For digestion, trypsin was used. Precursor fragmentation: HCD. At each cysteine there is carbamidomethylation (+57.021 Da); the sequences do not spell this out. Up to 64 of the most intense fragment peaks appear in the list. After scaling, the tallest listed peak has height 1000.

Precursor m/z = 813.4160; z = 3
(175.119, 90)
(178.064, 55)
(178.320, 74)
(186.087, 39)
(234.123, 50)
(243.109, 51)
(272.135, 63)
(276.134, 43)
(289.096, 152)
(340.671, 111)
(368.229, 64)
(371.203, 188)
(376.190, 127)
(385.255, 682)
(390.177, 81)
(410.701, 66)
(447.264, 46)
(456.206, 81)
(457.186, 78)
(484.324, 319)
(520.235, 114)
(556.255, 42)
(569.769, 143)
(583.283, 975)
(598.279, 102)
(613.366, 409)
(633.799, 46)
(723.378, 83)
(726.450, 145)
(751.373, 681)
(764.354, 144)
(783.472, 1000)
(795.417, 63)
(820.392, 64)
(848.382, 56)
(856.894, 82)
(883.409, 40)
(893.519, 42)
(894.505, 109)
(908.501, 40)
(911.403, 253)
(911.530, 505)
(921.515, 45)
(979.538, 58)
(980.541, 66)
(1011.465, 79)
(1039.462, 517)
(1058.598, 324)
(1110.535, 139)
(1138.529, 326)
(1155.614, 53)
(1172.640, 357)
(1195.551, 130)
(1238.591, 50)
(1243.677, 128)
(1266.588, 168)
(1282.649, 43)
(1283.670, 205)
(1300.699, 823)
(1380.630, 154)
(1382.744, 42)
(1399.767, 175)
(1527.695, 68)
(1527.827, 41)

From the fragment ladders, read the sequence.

The neutral mass calculated from the precursor m/z 813.4160 and charge 3+ is 2437.226 Da.

y ions read from the C-terminal end; the starting point is water plus a proton (19.018):
y1 175.119: +156.101 = R
y3 385.255: +210.136 = a gap consistent with L/I + P
y4 484.324: +99.069 = V
y5 613.366: +129.042 = E
y6 726.450: +113.084 = L/I
y7 783.472: +57.022 = G
y8 911.530: +128.058 = Q
y9 1058.598: +147.068 = F
y10 1172.640: +114.042 = N
y11 1243.677: +71.037 = A
y12 1300.699: +57.022 = G
y13 1399.767: +99.068 = V
y14 1527.827: +128.060 = Q
Delta mass, final y ion to intact peptide (MH+): 910.41 = residues not identified by this step

b ladder from the N-terminus, baseline proton = 1.007:
b2 272.135: +271.128 = a gap consistent with D + R
b3 371.203: +99.068 = V
b5 583.283: +212.080 = a gap consistent with D + P
b7 751.373: +168.090 = a gap consistent with A + P
b8 911.403: +160.030 = C(+57.02)
b9 1039.462: +128.059 = Q
b10 1138.529: +99.067 = V
b11 1195.551: +57.022 = G
b12 1266.588: +71.037 = A
b13 1380.630: +114.042 = N
b14 1527.695: +147.065 = F

So far the sequence reads [271.128 Da]V[212.080 Da][168.090 Da]CQVGANFQGLEV[210.136 Da]R, with masses in place of the unread parts. L = Leu or Ile.

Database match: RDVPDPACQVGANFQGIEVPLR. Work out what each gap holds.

271.128: RD, 271.128 by calculation
212.080: PD, 212.080 by calculation
168.090: PA, 168.090 by calculation
210.136: PL, 210.137 by calculation
Calculated mass 2437.217 Da; observed 2437.226 Da.

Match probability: 99%
Peak labels: y7 (783.472); b5 (583.283); y12 (1300.699); y3 (385.255); b7 (751.373); b9 (1039.462); y8 (911.530); y5 (613.366); y10 (1172.640); b10 (1138.529); y9 (1058.598); y4 (484.324); b8 (911.403); y12-NH3 (1283.670); b3 (371.203); y13 (1399.767); b12 (1266.588); b13 (1380.630); internal-CQ (289.096); y6 (726.450); b14 2+ (764.354); b10 2+ (569.769); a10 (1110.535); b11 (1195.551); y11 (1243.677); b7 2+ (376.190); b9 2+ (520.235); b6 2+ (340.671); y8-NH3 (894.505); b11 2+ (598.279); y1 (175.119); a7 (723.378); b16 2+ (856.894); internal-NFQ (390.177); b8 2+ (456.206); a9 (1011.465); internal-PACQ (457.186); b14 (1527.695); y3-NH3 (368.229); b2 (272.135); b16-NH3 2+ (848.382); y10-NH3 (1155.614); internal-GAN (243.109); a12 (1238.591); y8-H2O 2+ (447.264); b12 2+ (633.799); internal-FQ (276.134); y13-NH3 (1382.744); y8-H2O (893.519); internal-PACQV (556.255); y14 (1527.827); a8 (883.409); internal-AN (186.087)